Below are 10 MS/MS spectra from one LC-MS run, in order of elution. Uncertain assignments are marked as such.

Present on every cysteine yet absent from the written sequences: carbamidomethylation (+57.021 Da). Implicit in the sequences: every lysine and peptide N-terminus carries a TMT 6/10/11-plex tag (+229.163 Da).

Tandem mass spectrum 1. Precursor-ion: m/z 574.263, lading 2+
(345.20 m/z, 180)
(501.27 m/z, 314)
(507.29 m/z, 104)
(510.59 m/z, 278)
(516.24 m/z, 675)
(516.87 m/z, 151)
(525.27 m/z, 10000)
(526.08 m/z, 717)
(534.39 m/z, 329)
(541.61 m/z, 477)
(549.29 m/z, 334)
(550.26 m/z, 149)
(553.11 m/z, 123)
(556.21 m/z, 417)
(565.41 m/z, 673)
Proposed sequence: DSS[Phospho]SSSLR
Estimated probability: 40%
Other possibilities: DS[Phospho]SSSSLR 40%
Localization is not certain.
Fragment ions (best match): 549.29: y5; 501.27: b3-H3PO4; 525.27: precursor-H3PO4++; 565.41: precursor-H2O++; 550.26: y5 isotope

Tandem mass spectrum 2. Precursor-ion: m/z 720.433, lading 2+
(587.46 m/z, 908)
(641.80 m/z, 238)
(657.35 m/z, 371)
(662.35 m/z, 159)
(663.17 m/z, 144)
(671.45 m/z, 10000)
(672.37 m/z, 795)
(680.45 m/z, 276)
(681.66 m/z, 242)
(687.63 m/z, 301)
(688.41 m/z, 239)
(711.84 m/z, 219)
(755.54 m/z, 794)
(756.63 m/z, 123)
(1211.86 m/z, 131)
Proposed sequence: KS[Phospho]VPGGK
Estimated probability: 90%
Species: Mus musculus
Fragment ions: 587.46: b1 or y4; 671.45: precursor-H3PO4++

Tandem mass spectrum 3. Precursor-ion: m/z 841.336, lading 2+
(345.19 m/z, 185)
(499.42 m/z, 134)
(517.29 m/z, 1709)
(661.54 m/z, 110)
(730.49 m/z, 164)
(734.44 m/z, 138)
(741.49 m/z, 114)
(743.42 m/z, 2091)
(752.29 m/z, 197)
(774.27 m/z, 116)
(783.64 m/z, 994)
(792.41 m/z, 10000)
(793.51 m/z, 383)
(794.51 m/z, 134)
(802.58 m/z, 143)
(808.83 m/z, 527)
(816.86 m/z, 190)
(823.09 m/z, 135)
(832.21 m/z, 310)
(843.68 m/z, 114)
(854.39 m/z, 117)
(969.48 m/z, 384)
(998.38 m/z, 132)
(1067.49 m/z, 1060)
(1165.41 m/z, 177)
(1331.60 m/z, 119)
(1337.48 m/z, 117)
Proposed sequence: DGDSGS[Phospho]LGS[Phospho]PSASR
Estimated probability: 40%
Other possibilities: DGDSGS[Phospho]LGSPSAS[Phospho]R 20%; DGDSGS[Phospho]LGSPS[Phospho]ASR 20%; DGDS[Phospho]GSLGS[Phospho]PSASR 10%
Localization is not certain.
Species: Mus musculus
Fragment ions (best match): 345.19: b1; 998.38: b8; 517.29: y5 or b3; 1067.49: y11-H3PO4 or b9-H3PO4; 792.41: precursor-H3PO4++; 832.21: precursor-H2O++

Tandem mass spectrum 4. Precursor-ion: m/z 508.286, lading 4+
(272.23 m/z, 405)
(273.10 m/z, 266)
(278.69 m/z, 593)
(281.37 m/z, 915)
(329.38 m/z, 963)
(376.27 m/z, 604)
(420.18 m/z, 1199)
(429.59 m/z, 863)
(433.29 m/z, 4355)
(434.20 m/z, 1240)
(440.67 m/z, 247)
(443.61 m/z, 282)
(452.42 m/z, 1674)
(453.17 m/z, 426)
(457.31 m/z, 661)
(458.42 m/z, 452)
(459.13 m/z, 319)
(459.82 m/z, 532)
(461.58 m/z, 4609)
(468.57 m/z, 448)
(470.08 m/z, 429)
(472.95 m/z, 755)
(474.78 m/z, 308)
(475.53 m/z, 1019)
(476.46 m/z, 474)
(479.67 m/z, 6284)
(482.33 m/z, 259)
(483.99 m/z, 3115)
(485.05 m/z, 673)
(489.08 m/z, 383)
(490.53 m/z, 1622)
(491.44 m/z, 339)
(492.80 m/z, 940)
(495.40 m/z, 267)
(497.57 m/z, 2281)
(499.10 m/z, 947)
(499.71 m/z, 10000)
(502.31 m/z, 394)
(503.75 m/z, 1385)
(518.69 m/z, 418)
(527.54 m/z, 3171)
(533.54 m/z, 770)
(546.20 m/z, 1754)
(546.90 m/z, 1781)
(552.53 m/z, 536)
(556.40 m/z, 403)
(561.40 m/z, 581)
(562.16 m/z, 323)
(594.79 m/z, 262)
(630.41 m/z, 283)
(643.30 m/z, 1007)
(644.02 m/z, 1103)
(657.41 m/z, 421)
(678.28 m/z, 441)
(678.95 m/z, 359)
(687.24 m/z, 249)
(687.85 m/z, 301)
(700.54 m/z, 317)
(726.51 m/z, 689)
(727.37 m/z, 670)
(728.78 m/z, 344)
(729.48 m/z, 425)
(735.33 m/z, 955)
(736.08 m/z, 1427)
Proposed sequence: NIVTPRT[Phospho]PPPSQGK
Estimated probability: 85%
Other possibilities: NIVT[Phospho]PRTPPPSQGK 10%
Localization is not certain.
Species: Mus musculus
Fragment ions (best match): 376.27: y1; 433.29: y2; 561.40: y3; 281.37: y3++; 457.31: b2; 556.40: b3; 657.41: b4; 329.38: b4++; 735.33: b11++; 497.57: b7-H3PO4++; 546.20: b7++ or b8-H3PO4++; 643.30: b9++ or b10-H3PO4++; 483.99: precursor-H3PO4++++; 434.20: y2 isotope

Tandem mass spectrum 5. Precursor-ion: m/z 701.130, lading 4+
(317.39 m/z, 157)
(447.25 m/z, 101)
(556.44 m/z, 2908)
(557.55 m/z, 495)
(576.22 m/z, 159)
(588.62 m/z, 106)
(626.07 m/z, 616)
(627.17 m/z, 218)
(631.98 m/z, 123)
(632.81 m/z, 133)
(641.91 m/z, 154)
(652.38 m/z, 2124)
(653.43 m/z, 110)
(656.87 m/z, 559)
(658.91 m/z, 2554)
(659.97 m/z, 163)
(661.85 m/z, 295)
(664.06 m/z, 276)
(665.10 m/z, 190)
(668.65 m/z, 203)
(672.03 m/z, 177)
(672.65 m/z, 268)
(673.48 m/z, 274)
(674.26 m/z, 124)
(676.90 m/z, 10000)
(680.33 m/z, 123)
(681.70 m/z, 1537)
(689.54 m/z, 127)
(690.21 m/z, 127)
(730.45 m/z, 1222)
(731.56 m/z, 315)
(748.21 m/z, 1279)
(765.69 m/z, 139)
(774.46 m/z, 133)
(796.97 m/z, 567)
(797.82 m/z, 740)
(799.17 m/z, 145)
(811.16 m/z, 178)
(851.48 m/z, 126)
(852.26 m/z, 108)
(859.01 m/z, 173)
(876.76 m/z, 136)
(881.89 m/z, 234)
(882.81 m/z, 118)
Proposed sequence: SPAEAKS[Phospho]PAAVKS[Phospho]PGEAK
Estimated probability: 75%
Other possibilities: S[Phospho]PAEAKSPAAVKS[Phospho]PGEAK 25%
Localization is not certain.
Species: Mus musculus
Fragment ions (best match): 730.45: y5; 664.06: y9-H3PO4++; 556.44: b7-H3PO4++; 658.91: b13-H3PO4+++; 748.21: y11-H3PO4++ or y10++; 676.90: precursor-H3PO4++++; 731.56: y5 isotope

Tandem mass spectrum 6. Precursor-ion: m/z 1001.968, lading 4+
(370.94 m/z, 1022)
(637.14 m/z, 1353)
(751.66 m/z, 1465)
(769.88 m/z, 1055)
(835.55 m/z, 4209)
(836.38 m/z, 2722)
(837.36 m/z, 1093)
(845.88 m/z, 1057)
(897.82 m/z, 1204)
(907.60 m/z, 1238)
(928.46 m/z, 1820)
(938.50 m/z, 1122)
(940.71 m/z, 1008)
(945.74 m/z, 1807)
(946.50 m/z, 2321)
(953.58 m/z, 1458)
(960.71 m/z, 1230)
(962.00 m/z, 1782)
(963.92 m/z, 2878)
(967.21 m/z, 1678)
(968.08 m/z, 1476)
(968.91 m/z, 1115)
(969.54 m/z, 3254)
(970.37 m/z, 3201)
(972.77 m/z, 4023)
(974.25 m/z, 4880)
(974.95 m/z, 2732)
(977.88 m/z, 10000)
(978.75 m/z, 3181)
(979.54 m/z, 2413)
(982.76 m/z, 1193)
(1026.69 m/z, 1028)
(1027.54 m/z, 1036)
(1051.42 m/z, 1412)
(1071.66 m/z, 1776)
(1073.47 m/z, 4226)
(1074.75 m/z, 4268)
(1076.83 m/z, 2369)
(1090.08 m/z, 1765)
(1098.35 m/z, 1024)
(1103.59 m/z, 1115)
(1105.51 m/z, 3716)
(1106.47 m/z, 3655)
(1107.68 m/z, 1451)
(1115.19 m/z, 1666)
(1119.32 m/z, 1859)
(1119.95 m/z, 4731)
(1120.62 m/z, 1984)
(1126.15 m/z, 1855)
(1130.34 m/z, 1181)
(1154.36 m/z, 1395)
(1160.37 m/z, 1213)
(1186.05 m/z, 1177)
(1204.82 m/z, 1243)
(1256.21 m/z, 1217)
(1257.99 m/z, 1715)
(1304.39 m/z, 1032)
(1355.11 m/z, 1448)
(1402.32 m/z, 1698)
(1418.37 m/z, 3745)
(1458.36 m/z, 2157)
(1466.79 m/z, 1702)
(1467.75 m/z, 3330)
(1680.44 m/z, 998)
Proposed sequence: AGAEASEEVPQTSLSSARPGT[Phospho]PSDHQPQEATQFER
Estimated probability: 35%
Other possibilities: AGAEASEEVPQTSLS[Phospho]SARPGTPSDHQPQEATQFER 20%; AGAEASEEVPQTS[Phospho]LSSARPGTPSDHQPQEATQFER 15%; AGAEASEEVPQT[Phospho]SLSSARPGTPSDHQPQEATQFER 10%
Localization is not certain.
Fragment ions (best match): 1105.51: y9; 835.55: y14++; 1418.37: y25++; 1466.79: y26++; 974.25: b8; 1073.47: b9; 1119.95: b21-H3PO4++; 977.88: precursor-H3PO4++++

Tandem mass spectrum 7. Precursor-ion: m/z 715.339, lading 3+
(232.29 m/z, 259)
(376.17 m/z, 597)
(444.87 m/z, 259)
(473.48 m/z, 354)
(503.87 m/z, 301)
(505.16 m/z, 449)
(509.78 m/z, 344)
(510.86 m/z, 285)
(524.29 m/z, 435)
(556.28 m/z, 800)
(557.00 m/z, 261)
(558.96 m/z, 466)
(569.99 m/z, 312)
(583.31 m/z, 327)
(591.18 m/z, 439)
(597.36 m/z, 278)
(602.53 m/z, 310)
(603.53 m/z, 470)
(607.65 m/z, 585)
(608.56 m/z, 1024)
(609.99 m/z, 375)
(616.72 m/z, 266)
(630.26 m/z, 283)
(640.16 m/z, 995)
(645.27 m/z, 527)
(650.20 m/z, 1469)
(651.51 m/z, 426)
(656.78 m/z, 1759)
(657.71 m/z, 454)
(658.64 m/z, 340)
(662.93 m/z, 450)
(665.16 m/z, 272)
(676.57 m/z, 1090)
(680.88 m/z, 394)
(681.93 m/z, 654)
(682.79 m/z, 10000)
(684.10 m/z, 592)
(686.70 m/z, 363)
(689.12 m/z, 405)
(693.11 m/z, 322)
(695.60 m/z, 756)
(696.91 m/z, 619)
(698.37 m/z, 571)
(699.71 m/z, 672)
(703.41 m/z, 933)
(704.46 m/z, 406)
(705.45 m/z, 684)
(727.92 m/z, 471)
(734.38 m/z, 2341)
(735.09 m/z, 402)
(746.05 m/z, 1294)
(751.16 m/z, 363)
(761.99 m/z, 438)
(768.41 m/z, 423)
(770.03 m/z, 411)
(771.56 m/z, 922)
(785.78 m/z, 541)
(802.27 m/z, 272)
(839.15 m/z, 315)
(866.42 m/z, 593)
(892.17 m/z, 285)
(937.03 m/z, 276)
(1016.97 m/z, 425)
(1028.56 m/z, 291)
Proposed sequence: SAVS[Phospho]PDLHIT[Phospho]PIYEGR
Estimated probability: 80%
Other possibilities: S[Phospho]AVSPDLHIT[Phospho]PIYEGR 15%
Localization is not certain.
Species: Mus musculus
Fragment ions (best match): 524.29: y4; 734.38: y6; 1028.56: y8; 583.31: y9++; 640.16: y10++; 746.05: y12++; 866.42: b6; 556.28: b4-H3PO4; 768.41: b6-H3PO4; 509.78: b8-H3PO4++; 656.78: b10-H3PO4++; 705.45: b11-H3PO4++; 761.99: b12-H3PO4++; 682.79: precursor-H3PO4+++

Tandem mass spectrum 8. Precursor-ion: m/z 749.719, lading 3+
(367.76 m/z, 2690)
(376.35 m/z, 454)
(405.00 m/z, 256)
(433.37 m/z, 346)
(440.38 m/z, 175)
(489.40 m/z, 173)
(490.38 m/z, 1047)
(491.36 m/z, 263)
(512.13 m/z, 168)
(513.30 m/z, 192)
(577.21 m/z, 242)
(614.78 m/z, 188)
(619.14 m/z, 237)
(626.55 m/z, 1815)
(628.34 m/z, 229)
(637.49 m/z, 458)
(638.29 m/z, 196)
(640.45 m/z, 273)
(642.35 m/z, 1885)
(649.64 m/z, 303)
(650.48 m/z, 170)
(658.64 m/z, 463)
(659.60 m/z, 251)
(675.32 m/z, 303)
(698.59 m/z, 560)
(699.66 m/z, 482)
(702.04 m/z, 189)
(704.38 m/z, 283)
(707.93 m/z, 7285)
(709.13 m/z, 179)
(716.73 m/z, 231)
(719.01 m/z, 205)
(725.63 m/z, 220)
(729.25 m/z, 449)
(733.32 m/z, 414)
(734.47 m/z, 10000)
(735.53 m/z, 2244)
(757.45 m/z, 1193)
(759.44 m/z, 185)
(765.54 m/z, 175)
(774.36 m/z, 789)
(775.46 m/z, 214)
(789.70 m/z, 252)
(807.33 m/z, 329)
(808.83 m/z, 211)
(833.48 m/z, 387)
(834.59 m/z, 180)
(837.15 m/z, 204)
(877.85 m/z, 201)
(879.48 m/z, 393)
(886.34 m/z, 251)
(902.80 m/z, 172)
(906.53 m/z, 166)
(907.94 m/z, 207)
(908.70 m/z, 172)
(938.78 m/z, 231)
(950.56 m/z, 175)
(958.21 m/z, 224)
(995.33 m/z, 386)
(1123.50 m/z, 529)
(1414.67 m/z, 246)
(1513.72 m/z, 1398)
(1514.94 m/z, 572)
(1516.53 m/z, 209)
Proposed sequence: TES[Phospho]LPSAQQYVPFGGK
Estimated probability: 75%
Other possibilities: T[Phospho]ESLPSAQQYVPFGGK 15%; TESLPS[Phospho]AQQYVPFGGK 5%
Localization is not certain.
Species: Mus musculus
Fragment ions (best match): 376.35: y1; 433.37: y2; 490.38: y3; 637.49: y4; 734.47: y5; 367.76: y5++; 833.48: y6; 1123.50: b8; 626.55: b9++; 1414.67: b10; 707.93: b10++; 1513.72: b11; 879.48: b13++; 907.94: b14++; 642.35: b4-H3PO4; 491.36: y3 isotope; 638.29: y4 isotope; 735.53: y5 isotope; 834.59: y6 isotope

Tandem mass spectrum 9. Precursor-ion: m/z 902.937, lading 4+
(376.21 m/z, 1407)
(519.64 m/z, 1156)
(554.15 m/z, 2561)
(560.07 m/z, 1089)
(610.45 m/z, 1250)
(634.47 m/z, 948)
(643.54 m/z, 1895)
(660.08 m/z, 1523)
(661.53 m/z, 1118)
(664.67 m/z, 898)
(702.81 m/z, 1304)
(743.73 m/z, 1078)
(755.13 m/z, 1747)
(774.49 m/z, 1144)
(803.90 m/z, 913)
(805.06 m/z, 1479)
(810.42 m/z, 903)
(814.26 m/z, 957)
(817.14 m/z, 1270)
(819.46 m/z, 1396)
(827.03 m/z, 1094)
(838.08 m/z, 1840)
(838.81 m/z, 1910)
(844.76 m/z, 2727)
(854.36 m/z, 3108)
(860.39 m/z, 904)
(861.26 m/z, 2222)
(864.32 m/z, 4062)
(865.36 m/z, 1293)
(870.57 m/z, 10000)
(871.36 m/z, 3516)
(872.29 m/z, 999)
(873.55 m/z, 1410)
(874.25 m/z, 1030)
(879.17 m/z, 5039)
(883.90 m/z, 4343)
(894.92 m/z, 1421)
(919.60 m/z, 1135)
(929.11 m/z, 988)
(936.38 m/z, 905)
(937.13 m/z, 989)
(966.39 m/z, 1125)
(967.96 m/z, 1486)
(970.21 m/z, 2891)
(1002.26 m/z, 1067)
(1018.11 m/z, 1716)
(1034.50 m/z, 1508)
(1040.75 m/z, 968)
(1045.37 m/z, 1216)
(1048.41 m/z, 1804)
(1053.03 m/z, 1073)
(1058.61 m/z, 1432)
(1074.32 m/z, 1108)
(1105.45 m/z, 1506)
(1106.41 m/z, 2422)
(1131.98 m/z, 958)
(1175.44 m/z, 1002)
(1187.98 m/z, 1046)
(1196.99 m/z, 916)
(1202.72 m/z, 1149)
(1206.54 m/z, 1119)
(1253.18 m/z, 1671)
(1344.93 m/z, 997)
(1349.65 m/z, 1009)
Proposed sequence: LTESMTNVLEGDSMDQDVES[Phospho]PVAIHQPK
Estimated probability: 90%
Species: Mus musculus
Fragment ions: 376.21: y1; 560.07: y8++; 643.54: y9++; 936.38: y14++; 1002.26: y15++; 1045.37: y16++; 1131.98: y18++; 1105.45: b8; 1048.41: b17++; 1196.99: b20-H3PO4++

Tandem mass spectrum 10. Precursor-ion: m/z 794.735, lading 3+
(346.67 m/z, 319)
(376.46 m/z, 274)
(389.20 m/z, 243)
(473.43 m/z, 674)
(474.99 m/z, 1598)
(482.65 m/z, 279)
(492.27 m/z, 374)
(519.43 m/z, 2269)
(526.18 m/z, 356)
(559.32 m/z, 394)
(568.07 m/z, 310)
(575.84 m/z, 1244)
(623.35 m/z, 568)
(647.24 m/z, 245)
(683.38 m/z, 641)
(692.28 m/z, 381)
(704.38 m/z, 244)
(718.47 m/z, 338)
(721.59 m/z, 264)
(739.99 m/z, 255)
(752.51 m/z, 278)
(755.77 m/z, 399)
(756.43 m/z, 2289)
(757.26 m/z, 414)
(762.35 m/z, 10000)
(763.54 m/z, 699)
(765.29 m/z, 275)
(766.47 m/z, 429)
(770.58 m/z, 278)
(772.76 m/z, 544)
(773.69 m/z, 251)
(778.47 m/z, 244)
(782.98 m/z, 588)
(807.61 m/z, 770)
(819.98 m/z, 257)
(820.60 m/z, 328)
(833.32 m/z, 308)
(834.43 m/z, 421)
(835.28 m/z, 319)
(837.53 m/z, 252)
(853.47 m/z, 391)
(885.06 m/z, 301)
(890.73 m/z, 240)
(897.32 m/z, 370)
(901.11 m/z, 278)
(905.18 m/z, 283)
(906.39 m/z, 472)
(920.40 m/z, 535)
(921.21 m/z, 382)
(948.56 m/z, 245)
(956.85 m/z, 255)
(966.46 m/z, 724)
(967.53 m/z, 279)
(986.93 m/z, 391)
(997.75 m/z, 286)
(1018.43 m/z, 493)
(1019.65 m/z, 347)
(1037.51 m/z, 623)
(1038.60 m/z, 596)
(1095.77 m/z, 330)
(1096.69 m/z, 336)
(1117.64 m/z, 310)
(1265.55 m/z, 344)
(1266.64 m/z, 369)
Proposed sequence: FDPYTLAIDVLDS[Phospho]PHTIR
Estimated probability: 99%
Species: Mus musculus
Fragment ions: 389.20: y3; 526.18: y4; 623.35: y5; 1018.43: y8; 1117.64: y9; 559.32: y9++; 492.27: b2; 853.47: b5; 966.46: b6; 1037.51: b7; 519.43: b7++; 575.84: b8++; 1265.55: b9; 692.28: y6-H3PO4; 346.67: y6-H3PO4++; 756.43: y13-H2O++; 474.99: b6-H2O++; 762.35: precursor-H3PO4+++; 967.53: b6 isotope

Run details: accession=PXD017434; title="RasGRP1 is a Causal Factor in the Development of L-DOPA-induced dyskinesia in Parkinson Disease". Derived from Mus musculus. The sample: material: striatum; treatment: L-DOPA; extract: phosphopeptide enrichment (Fe-NTA). Proteolytic enzyme: trypsin. The measurements used Orbitrap Fusion as the mass spectrometer and CID for fragmentation. MS2 resolution: low (0.5 m/z tolerance).